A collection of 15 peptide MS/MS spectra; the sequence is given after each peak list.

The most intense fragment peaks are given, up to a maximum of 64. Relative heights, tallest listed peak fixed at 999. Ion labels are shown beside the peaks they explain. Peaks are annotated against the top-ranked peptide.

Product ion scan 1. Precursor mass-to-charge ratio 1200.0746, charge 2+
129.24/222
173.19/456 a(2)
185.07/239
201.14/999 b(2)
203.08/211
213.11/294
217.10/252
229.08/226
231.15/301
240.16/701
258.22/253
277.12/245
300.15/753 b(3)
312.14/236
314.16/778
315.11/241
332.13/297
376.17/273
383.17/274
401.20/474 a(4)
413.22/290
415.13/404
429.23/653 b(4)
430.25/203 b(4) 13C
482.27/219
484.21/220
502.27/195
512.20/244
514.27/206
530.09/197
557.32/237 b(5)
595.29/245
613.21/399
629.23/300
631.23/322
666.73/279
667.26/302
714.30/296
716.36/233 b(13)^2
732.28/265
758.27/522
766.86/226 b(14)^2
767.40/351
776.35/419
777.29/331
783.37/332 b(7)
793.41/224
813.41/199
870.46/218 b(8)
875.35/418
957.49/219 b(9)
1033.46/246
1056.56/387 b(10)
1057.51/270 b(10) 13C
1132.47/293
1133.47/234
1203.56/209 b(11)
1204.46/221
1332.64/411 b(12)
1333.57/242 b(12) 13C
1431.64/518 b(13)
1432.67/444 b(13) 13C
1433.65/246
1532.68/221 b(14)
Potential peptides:
- SLVEKPESSVM(+15.99)EVTSETTETVT: secure
Mass error: +1.6 ppm | Protein match: Large ribosomal subunit protein bL21 (rplU, Q10ZG6) | Protein's organism: Trichodesmium erythraeum

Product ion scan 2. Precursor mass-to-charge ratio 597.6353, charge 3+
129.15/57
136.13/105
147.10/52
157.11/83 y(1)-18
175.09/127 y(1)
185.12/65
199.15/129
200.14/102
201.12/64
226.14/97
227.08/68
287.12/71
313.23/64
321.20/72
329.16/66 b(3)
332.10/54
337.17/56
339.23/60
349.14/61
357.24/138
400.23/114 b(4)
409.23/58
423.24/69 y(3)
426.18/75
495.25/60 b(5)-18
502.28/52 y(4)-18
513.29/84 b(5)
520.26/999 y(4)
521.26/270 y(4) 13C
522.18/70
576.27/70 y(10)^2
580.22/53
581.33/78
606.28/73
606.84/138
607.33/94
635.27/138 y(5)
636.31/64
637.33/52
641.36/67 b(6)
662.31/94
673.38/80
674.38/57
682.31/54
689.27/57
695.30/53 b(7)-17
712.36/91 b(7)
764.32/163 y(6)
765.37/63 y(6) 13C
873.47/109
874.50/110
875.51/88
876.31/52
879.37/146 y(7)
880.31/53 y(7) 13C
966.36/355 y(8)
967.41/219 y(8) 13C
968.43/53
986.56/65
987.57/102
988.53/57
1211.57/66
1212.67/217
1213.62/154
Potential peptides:
- LSQALQALSDEDPTFR: secure
Mass error: -0.3 ppm | Protein match: Elongation factor G 1 (fusA1, Q118Z3) | Protein's organism: Trichodesmium erythraeum

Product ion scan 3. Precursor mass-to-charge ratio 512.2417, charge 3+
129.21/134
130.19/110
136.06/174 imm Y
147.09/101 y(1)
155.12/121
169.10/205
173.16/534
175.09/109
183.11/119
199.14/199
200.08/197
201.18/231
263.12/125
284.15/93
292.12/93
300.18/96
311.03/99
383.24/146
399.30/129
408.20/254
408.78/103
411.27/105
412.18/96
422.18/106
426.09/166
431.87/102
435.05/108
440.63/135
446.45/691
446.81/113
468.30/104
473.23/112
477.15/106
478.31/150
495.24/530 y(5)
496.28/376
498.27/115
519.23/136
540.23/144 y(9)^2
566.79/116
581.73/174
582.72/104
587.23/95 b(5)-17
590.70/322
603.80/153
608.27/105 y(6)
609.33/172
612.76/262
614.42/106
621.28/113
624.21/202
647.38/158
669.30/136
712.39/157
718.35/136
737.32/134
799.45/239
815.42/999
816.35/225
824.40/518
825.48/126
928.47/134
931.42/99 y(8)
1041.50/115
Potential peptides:
- NIDNFYC(+57.02)IPGHGK: probable
Mass error: -0.1 ppm | Protein match: Uncharacterized protein (Tery_0869, Q117Q0) | Protein's organism: Trichodesmium erythraeum

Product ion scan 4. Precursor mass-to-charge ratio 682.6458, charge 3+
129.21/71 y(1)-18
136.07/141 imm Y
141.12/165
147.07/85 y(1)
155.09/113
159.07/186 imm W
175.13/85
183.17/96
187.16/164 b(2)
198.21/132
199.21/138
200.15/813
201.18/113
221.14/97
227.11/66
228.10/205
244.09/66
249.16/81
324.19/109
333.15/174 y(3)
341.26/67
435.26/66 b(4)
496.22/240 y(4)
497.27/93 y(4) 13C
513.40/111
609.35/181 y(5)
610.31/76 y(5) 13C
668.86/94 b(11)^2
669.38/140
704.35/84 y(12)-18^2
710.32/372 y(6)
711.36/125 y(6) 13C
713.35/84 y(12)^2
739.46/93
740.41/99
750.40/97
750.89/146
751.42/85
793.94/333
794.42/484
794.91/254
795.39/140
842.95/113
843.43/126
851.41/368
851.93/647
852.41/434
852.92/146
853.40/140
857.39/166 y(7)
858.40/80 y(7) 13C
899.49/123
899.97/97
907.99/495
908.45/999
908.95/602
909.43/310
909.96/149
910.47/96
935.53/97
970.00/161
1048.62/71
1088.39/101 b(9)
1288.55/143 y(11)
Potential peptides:
- GETFWHSENTFTLYGEK: secure
Mass error: -0.5 ppm | Protein match: Oxidoreductase-like (Tery_0913, Q117L2) | Protein's organism: Trichodesmium erythraeum

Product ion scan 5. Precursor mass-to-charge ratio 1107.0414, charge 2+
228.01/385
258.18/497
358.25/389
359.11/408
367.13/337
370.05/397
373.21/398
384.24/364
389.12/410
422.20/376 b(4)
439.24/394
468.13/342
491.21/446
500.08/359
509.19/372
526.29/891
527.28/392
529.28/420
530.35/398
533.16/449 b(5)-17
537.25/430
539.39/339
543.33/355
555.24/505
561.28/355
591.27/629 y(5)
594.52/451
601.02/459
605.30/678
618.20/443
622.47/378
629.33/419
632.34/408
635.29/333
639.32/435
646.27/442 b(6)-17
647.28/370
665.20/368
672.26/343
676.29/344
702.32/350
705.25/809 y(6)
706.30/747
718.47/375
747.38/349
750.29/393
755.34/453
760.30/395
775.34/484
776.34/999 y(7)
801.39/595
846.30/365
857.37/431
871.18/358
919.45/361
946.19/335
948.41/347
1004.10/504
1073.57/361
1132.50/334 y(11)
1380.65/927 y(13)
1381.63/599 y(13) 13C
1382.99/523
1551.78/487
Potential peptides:
- YSGNQLAVFTGAEVANLSDEK: probable
Mass error: +1.6 ppm | Protein match: Phenazine biosynthesis protein PhzF family (Tery_1075, Q116Y0) | Protein's organism: Trichodesmium erythraeum

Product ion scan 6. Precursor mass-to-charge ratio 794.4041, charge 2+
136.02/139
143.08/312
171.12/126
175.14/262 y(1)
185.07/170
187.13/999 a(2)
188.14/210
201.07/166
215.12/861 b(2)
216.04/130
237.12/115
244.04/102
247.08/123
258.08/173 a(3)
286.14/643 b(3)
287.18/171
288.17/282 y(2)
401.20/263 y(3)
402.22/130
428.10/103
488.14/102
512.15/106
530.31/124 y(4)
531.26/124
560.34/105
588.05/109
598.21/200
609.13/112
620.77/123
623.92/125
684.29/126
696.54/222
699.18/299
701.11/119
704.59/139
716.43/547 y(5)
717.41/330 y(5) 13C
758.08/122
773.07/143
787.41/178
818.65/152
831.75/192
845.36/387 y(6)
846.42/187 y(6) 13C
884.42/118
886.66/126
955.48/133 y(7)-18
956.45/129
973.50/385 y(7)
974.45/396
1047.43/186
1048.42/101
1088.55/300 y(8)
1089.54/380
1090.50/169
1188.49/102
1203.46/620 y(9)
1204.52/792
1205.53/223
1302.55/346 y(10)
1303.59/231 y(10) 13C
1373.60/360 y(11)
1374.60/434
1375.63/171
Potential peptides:
- TLAVDDQEWELLR: secure
Mass error: -0.2 ppm | Protein match: Uncharacterized protein (Tery_3924, Q10XR8) | Protein's organism: Trichodesmium erythraeum

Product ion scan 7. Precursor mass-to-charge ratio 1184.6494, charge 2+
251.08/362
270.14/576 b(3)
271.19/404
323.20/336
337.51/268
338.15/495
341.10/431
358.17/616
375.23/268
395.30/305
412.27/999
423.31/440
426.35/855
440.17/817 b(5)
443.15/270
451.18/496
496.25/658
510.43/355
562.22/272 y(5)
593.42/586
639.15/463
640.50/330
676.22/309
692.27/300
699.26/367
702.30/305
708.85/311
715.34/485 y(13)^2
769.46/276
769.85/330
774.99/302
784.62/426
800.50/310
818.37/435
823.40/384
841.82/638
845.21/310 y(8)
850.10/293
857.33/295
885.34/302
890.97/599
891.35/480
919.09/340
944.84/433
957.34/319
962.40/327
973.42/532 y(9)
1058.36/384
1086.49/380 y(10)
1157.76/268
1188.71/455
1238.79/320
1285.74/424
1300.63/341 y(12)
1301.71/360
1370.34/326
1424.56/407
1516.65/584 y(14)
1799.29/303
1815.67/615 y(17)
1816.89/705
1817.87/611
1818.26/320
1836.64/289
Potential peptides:
- VGLLGLPMASELTLQAVLENGSR: probable
Mass error: +0.4 ppm | Protein match: Sulfotransferase (Tery_1487, Q115P9) | Protein's organism: Trichodesmium erythraeum

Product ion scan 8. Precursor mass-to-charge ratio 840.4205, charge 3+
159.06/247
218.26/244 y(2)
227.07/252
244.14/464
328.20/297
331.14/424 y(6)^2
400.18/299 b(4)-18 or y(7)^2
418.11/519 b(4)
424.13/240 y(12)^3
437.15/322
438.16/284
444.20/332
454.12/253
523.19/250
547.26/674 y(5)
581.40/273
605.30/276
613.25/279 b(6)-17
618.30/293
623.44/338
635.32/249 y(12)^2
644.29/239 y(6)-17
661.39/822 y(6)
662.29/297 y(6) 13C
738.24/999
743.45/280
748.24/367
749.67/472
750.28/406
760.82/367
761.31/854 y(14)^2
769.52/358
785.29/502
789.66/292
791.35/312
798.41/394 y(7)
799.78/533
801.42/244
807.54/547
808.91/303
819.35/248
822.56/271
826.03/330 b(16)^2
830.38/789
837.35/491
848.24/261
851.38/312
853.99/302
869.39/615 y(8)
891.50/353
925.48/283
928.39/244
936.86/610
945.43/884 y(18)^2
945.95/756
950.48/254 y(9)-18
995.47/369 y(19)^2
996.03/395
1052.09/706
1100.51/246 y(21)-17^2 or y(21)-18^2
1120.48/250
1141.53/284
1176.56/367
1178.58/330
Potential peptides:
- SSQDLVALANHNETAVAHNSLEAK: probable
Mass error: -0.6 ppm | Protein match: Glutamate--cysteine ligase, putative (Tery_0242, Q119U6) | Protein's organism: Trichodesmium erythraeum

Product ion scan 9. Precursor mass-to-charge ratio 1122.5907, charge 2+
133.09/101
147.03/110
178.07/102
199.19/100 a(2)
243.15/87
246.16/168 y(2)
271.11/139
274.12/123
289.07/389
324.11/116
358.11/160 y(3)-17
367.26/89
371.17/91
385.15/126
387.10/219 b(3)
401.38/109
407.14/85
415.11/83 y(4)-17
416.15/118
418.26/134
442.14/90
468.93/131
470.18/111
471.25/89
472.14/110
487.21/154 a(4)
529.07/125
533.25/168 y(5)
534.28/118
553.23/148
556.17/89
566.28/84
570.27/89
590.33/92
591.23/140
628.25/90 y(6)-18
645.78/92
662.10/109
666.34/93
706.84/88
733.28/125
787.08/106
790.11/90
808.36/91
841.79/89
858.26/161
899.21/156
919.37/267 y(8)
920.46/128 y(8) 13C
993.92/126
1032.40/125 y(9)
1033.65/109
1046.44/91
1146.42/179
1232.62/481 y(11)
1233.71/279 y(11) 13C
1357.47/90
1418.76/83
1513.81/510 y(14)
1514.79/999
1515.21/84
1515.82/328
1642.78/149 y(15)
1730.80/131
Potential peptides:
- IIC(+57.02)QSEPAISIIC(+57.02)LITGEAR: probable
Mass error: +0.7 ppm | Protein match: Methylglyoxal synthase (mgsA, Q10YJ6) | Protein's organism: Trichodesmium erythraeum

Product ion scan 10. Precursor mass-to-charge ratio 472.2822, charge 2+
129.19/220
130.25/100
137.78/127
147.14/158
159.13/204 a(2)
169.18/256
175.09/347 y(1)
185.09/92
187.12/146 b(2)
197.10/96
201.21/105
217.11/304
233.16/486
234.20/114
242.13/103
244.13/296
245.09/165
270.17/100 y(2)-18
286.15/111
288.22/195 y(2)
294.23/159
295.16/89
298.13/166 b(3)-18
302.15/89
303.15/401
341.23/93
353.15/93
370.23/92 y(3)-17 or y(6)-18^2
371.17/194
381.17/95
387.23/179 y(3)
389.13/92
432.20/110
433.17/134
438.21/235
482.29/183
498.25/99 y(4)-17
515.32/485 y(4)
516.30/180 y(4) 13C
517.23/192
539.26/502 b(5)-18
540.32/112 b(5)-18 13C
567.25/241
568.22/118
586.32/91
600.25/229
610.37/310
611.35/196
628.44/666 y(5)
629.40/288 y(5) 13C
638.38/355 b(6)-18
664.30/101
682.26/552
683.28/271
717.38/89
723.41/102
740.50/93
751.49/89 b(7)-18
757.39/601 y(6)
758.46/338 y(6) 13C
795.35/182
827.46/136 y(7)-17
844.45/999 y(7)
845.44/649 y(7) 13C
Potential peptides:
- VSELQVIR: secure
Mass error: +0.0 ppm | Protein match: HTH cro/C1-type domain-containing protein (Tery_0919, Q117K7) | Protein's organism: Trichodesmium erythraeum

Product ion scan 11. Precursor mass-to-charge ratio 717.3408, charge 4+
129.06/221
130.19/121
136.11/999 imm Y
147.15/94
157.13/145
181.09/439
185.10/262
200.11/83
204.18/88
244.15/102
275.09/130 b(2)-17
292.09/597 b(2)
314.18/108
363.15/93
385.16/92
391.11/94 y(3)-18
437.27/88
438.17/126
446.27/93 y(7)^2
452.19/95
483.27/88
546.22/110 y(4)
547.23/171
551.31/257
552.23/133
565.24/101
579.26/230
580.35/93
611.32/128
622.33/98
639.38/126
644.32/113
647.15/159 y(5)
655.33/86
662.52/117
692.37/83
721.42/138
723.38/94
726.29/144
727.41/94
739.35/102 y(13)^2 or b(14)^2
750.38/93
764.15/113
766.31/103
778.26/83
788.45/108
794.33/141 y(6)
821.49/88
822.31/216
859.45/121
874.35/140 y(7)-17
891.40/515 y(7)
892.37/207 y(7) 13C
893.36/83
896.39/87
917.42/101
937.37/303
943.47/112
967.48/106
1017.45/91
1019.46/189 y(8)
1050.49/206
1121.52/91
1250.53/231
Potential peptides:
- YQIVGDGHIAATYSGENAKPFTHQDF: probable
Mass error: -0.6 ppm | Protein match: Gamma-glutamyl phosphate reductase (proA, Q112S1) | Protein's organism: Trichodesmium erythraeum

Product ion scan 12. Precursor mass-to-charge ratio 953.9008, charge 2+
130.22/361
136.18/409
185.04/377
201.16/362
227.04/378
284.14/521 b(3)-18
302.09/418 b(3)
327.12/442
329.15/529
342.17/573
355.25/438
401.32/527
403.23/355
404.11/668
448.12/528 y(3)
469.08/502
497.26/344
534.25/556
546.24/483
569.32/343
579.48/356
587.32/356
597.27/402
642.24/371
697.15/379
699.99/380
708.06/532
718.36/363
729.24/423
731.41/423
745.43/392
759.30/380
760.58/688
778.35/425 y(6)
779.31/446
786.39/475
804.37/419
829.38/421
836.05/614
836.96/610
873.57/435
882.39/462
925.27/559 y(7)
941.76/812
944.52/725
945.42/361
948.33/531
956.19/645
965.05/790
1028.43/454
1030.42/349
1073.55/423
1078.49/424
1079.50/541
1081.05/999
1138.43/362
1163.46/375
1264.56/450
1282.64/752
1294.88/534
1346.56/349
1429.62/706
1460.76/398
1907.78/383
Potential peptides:
- EGDIFGESM(+15.99)FSNEC(+57.02)IR: probable
Mass error: -0.1 ppm | Protein match: Methylglyoxal synthase (mgsA, Q10YJ6) | Protein's organism: Trichodesmium erythraeum

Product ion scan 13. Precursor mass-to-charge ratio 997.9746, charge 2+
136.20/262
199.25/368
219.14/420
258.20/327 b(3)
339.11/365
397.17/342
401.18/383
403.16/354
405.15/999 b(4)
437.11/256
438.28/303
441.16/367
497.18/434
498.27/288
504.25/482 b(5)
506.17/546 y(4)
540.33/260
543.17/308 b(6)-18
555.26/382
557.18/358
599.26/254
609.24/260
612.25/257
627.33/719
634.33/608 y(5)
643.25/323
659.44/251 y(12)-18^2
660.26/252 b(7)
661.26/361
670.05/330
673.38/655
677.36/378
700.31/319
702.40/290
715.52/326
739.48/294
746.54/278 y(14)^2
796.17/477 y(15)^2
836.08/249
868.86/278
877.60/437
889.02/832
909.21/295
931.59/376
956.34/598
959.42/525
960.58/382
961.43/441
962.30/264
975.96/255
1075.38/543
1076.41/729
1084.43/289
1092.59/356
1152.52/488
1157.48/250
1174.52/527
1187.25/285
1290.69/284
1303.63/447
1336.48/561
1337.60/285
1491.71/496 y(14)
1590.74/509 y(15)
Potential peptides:
- SGIM(+15.99)VGVGETDAEVQEVMK: probable
Mass error: +0.5 ppm | Protein match: Lipoyl synthase (lipA, Q113W4) | Protein's organism: Trichodesmium erythraeum

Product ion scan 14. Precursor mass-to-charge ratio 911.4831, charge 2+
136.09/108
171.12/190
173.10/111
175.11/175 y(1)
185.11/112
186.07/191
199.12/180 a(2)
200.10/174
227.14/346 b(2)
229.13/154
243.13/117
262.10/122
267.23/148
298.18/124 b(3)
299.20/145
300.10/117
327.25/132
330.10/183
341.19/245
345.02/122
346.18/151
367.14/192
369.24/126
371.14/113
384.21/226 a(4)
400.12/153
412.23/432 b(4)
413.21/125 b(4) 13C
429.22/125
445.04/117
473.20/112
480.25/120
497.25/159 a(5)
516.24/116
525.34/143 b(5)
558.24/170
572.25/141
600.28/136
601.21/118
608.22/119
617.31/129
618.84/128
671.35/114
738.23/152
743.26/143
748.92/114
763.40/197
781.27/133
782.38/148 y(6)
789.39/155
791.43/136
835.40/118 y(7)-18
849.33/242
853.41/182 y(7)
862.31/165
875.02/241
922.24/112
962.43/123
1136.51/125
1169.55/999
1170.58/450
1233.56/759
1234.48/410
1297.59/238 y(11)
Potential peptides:
- LLANIPTM(+15.99)VAAFELM(+15.99)R: probable
Mass error: -0.7 ppm | Protein match: Citrate synthase (Tery_1580, Q115G4) | Protein's organism: Trichodesmium erythraeum

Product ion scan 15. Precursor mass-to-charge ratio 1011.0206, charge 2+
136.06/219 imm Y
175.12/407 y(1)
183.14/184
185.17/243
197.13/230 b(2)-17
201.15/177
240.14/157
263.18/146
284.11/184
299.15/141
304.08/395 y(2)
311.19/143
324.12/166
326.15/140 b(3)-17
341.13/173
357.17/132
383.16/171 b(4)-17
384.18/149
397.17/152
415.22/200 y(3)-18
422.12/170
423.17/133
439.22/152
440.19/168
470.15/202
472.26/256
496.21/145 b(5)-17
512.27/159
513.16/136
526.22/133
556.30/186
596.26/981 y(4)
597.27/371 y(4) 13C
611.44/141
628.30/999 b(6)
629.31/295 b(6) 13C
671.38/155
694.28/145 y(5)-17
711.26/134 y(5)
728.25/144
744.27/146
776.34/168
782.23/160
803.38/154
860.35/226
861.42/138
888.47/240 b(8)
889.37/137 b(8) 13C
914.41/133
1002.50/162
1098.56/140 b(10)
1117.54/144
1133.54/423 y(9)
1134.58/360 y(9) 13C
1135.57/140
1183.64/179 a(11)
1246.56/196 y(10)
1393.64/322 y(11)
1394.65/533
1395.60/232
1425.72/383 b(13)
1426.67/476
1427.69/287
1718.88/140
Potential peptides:
- GREGIDFLPLLVDYEER: secure
Mass error: +0.0 ppm | Protein match: Polyribonucleotide nucleotidyltransferase (pnp, Q115K2) | Protein's organism: Trichodesmium erythraeum

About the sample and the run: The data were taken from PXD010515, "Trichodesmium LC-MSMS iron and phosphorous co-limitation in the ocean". Sample origin: Trichodesmium erythraeum IMS101. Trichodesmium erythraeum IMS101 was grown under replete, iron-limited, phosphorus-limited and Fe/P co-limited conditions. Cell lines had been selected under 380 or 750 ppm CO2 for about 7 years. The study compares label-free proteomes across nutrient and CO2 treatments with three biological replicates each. The sample: strain: IMS101. The proteins were cleaved with trypsin. Run on Orbitrap Fusion. Expect fragment mass errors of up to 0.5 m/z.